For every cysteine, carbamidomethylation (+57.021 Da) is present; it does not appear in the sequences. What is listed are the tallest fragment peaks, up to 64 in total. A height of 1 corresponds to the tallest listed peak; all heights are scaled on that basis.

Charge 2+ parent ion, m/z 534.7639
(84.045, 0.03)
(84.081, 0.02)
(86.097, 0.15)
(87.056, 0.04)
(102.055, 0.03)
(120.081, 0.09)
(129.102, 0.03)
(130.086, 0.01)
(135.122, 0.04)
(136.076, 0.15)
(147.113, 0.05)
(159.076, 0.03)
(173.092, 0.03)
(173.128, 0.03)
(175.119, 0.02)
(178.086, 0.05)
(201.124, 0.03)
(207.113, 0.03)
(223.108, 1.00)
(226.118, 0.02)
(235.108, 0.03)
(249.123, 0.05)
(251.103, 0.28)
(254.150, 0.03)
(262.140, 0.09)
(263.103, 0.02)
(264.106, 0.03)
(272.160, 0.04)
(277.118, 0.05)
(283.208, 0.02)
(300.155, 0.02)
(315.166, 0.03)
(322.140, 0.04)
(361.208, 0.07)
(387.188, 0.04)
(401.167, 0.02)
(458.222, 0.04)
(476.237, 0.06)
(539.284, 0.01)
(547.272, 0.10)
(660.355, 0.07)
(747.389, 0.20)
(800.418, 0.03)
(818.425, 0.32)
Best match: SYASLADVDK
Confidence: high
Runners-up: none found
Modified residues: none
Chemical formula: C46H73N11O18
Precursor mass error: -0.2 ppm
Share of listed intensity explained: 84%
Protein match: Mitochondrial 10-formyltetrahydrofolate dehydrogenase (ALDH1L2, Q3SY69)
Taxon: Homo sapiens
Observed mass: 1067.513 Da
Residues the ladder does not order: S1-Y2
Fragment matches:
(84.045, 0.03) (unassigned)
(84.081, 0.02) (imm. K-NH3)
(86.097, 0.15) (imm. L/I)
(87.056, 0.04) (unassigned)
(102.055, 0.03) (unassigned)
(120.081, 0.09) (unassigned)
(129.102, 0.03) (y1-H2O)
(130.086, 0.01) (y1-NH3)
(135.122, 0.04) (unassigned)
(136.076, 0.15) (imm. Y)
(147.113, 0.05) (y1)
(159.076, 0.03) (int. AS)
(173.092, 0.03) (unassigned)
(173.128, 0.03) (int. SL-CO)
(175.119, 0.02) (unassigned)
(178.086, 0.05) (unassigned)
(201.124, 0.03) (int. SL)
(207.113, 0.03) (int. YA-CO)
(223.108, 1.00) (a2)
(226.118, 0.02) (unassigned)
(235.108, 0.03) (int. YA)
(249.123, 0.05) (unassigned)
(251.103, 0.28) (b2)
(254.150, 0.03) (int. ASL-H2O)
(262.140, 0.09) (y2)
(263.103, 0.02) (unassigned)
(264.106, 0.03) (unassigned)
(272.160, 0.04) (int. ASL)
(277.118, 0.05) (unassigned)
(283.208, 0.02) (unassigned)
(300.155, 0.02) (int. LAD)
(315.166, 0.03) (unassigned)
(322.140, 0.04) (b3)
(361.208, 0.07) (y3)
(387.188, 0.04) (int. SLAD)
(401.167, 0.02) (int. ADVD)
(458.222, 0.04) (y4-H2O)
(476.237, 0.06) (y4)
(539.284, 0.01) (unassigned)
(547.272, 0.10) (y5)
(660.355, 0.07) (y6)
(747.389, 0.20) (y7)
(800.418, 0.03) (y8-H2O)
(818.425, 0.32) (y8)

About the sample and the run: The sample comes from Homo sapiens. The sample: strain: HCA2-hTert; material: primary fibroblasts; genotype: ATG7 knockout; treatment: heavy SILAC labeling (13C6 Arg, 13C6 Lys); time: 2 days of labeling; medium: SILAC MEM with 15% dialyzed FBS; setting: confluent quiescent culture. Fragmentation technique: HCD.